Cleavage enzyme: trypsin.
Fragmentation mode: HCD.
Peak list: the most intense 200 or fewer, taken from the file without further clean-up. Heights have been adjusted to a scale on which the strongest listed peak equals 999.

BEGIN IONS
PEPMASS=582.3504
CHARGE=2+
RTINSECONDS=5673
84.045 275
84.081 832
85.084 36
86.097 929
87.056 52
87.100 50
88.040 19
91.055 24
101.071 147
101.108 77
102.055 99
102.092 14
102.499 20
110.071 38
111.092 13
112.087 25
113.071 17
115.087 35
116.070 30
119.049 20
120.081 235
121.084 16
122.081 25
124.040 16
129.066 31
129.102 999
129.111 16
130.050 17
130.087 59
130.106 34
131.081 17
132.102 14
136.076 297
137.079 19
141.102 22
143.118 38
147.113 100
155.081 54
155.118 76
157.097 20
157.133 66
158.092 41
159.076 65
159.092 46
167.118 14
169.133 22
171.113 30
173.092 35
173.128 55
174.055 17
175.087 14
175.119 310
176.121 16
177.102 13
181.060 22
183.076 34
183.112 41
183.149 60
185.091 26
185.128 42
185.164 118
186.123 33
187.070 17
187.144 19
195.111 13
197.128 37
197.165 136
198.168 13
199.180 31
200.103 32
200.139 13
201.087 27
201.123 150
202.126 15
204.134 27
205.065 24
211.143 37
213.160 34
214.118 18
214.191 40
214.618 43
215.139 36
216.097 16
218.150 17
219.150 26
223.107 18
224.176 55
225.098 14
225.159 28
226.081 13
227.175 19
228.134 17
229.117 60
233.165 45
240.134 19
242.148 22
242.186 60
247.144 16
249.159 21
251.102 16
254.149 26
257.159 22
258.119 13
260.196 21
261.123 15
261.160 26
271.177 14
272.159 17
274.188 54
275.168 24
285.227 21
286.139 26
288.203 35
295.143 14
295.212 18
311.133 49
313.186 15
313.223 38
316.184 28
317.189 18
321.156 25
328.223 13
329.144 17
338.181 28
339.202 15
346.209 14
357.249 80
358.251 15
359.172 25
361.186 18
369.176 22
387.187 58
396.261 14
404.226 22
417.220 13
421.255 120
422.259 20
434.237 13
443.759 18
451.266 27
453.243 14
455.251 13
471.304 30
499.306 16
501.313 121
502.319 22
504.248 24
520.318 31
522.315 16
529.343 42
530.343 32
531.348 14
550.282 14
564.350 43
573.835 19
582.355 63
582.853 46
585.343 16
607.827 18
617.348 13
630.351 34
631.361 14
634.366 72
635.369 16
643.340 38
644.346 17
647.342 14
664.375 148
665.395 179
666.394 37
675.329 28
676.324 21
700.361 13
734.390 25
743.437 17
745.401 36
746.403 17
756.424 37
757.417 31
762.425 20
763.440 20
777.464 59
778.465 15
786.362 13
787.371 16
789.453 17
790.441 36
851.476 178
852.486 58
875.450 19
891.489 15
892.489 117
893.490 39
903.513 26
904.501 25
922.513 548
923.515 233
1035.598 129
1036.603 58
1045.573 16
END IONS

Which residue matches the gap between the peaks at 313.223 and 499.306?
Peak-to-peak difference 186.083; matches tryptophan (W), residue mass 186.079.

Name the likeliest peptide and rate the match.
KIAWTLLYR
Confidence: 99%

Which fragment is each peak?
84.081  immonium K-NH3
85.084  immonium K-NH3 M+1
86.097  immonium L/I
87.100  immonium L/I M+1
101.108  a1
112.087  immonium R-NH3
136.076  immonium Y
137.079  immonium Y M+1
158.092  y1-NH3
159.092  immonium W
175.119  y1
176.121  y1 M+1
214.191  a2
224.176  b2-H2O
225.159  b2-NH3
242.186  b2
285.227  a3
295.212  b3-H2O
313.223  b3
321.156  y2-NH3
328.223  internal TLL
338.181  y2
359.172  internal AWT
434.237  y3-NH3
451.266  y3
453.243  y7-NH3²⁺
471.304  a4
499.306  b4
564.350  y4
573.835  p-NH3²⁺
665.395  y5
666.394  y5 M+1
851.476  y6
852.486  y6 M+1
904.501  y7-H2O
922.513  y7
923.515  y7 M+1
1035.598  y8
1036.603  y8 M+1

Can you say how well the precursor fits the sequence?
The deviation from the calculated m/z of 582.3504 is 0.0 ppm.